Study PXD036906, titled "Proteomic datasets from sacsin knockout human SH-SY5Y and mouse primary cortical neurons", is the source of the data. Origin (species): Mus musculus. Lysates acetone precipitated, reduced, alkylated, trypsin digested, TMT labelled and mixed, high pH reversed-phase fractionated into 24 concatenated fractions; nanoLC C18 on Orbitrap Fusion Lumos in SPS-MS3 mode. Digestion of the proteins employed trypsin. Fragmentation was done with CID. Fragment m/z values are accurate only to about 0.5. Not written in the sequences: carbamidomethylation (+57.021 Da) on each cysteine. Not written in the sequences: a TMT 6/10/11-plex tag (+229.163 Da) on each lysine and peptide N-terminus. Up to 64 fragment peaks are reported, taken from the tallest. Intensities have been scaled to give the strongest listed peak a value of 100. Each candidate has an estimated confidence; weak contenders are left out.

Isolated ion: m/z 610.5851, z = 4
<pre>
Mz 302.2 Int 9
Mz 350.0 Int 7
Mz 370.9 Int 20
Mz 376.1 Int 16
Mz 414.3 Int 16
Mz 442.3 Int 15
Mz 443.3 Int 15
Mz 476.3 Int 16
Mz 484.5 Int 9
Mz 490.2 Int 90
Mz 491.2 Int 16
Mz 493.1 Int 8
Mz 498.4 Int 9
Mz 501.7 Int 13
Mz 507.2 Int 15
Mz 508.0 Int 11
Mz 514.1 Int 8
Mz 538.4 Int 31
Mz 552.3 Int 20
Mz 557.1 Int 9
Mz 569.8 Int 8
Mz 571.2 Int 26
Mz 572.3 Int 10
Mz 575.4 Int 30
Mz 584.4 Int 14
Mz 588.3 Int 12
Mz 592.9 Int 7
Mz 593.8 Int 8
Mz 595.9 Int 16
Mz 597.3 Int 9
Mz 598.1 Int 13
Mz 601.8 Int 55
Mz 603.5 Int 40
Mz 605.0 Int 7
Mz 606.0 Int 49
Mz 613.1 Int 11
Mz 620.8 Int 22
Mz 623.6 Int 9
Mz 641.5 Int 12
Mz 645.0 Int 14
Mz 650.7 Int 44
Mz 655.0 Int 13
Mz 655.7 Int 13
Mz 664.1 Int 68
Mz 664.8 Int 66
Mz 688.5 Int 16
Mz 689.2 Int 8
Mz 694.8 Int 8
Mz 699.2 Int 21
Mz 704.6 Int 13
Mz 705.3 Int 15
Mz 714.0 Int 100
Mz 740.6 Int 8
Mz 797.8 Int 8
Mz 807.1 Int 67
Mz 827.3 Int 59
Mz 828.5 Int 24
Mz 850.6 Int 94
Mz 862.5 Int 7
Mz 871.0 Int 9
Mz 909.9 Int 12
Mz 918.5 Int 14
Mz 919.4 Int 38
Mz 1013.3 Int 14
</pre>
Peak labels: 376.1 (y1 +K); 490.2 (y2 +N); 302.2 (y3^2 +I); 501.7 (y6^2 +FDH); 552.3 (y7^2 +T); 620.8 (y8^2 +H); 664.1 (y9^2 +S); 714.0 (y10^2 +V); 807.1 (y11^2 +W); 538.4 (y11^3); 871.0 (y12^2 +Q); 442.3 (b2 +VL); 571.2 (b3 +E); 699.2 (b4 +Q); 827.3 (b5 +Q); 850.6 (b12^2); 919.4 (b13^2 +H); 650.7 (b14^3 +I); 909.9 (b13-18^2); 606.0 (prec-18^4); 491.2 (y2 M+1); 572.3 (b3 M+1)
Proposed peptides: {"VLEQQWVSHTFDHINK": "99%"}
Calculated mass: 2438.3112 Da
Mass error: +0.0 ppm
Matched intensity: 57%
Bond coverage: 13 of 15
Taxon: Mus musculus
Order taken from the database: V1-L2, F11-D12